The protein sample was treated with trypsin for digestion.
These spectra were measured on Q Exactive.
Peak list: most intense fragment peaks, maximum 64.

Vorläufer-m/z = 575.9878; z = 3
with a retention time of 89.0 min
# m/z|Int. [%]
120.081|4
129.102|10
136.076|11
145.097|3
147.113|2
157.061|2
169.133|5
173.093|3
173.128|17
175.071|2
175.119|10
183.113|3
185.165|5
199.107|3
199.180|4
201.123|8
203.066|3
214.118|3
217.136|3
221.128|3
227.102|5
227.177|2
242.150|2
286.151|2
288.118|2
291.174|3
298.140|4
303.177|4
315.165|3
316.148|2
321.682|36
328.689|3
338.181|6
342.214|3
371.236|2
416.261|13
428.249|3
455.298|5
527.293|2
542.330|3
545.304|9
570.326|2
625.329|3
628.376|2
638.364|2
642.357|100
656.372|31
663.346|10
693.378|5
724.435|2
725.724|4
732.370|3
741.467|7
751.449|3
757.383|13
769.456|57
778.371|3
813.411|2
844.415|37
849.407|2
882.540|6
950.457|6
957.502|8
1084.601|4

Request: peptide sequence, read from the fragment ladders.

Since the precursor at m/z 575.9878 has charge 3+, its neutral mass is 1724.942 Da.

y series, read from the C-terminus, starting from water plus a proton (19.018):
y1 175.119: +156.101 = R
y2 303.177: +128.058 = Q
y3 416.261: +113.084 = L/I
y4 545.304: +129.043 = E
y5 642.357: +97.053 = P
y6 757.383: +115.026 = D
y7 844.415: +87.032 = S
y8 957.502: +113.087 = L/I
Whole peptide (MH+) minus the last y ion: 768.45 = an unread stretch

b ions in order from the N-terminus, measured from a proton (1.007):
b? 342.214: +341.207 = an unread stretch
b? 455.298: +113.084 = L/I
b? 542.330: +87.032 = S
b? 656.372: +114.042 = maybe N, or G + G
b? 769.456: +113.084 = L/I
b? 882.540: +113.084 = L/I
b? 1084.601: +202.061 = possibly A + M, or C + V, or D + S

Sequence with mass gaps: <gap 341.207>LS<gap 114.042>LLSDPELQR. Mass does not tell L from I, so L stands for either.

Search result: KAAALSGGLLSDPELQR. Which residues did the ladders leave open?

341.207 Da is KAAA, whose residues add up to 341.206.
114.042 Da is GG, whose residues add up to 114.043.
Its calculated mass is 1724.942 Da, and the precursor gives 1724.942.

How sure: confident, 99%
Interpreted peaks: 642.357 (y5) | 769.456 (b9) | 844.415 (y7) | 321.682 (y5++) | 656.372 (b8) | 173.128 (int LS-CO) | 757.383 (y6) | 416.261 (y3) | 175.119 (y1) | 545.304 (y4) | 201.123 (int LS) | 957.502 (y8) | 882.540 (b10) | 455.298 (b5) | 227.102 (int PE) | 199.180 (int LL-CO) | 303.177 (y2) | 298.140 (int LSD-H2O) | 1084.601 (b12) | 625.329 (y5-NH3) | 291.174 (b7-H2O++) | 751.449 (b9-H2O) | 328.689 (b8++) | 214.118 (int AAA) | 203.066 (int SD) | 199.107 (int PE-CO) | 542.330 (b6) | 183.113 (b2-NH3) | 342.214 (b4) | 315.165 (int LSGG) | 175.071 (int SD-CO) | 527.293 (y4-H2O) | 286.151 (y2-NH3) | 316.148 (int LSD) | 227.177 (int LL) | 638.364 (b8-H2O) | 242.150 (int LQ) | 628.376 (a8)